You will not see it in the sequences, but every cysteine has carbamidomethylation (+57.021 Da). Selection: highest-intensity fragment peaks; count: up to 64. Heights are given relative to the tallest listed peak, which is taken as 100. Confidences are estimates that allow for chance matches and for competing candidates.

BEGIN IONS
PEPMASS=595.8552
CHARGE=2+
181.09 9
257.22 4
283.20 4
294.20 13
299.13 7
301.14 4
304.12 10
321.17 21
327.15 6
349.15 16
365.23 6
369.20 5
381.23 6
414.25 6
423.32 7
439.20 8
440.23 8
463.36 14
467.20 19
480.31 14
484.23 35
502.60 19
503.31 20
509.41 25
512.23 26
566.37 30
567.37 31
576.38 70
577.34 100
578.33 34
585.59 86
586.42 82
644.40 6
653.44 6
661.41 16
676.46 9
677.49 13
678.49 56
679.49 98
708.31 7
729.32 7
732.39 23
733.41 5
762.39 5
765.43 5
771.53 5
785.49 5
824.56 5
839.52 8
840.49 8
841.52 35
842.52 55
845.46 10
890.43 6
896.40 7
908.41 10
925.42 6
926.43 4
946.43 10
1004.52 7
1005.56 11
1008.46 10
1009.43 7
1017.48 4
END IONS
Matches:
1. GGAYYPVTVK[Label:2H(4)]K[Label:2H(4)] (prob. 0.99)
Chemical formula: C56H79[2H]8N13O15; Calculated monoisotopic mass: 1189.6947 Da; Precursor error: +1.0 ppm; Cleavages seen: 6 of 10; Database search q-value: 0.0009; Protein: Methylcrotonoyl-CoA carboxylase beta chain, mitochondrial (MCCC2, Q9HCC0); Species: Homo sapiens
Interpreted peaks:
- y2, 283.20
- a4, 321.17
- b4, 349.15
- y3-NH3, 365.23
- y8 2+, 503.31
- b5, 512.23
- y10 2+, 567.37
- y6-H2O, 661.41
- y6, 679.49
- b7, 708.31
- y7-H2O, 824.56
- y7, 842.52
- b9-H2O, 890.43
- b9, 908.41
- y8, 1005.56

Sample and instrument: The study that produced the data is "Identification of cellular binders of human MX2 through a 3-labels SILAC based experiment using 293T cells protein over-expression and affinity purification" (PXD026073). Organism: Homo sapiens. Sample conditions: strain: 293T; material: cell lysate; extract: streptavidin affinity purification. The digesting enzyme was trypsin. Instrument = LTQ Orbitrap Velos. MS2 resolution: low (0.5 m/z tolerance).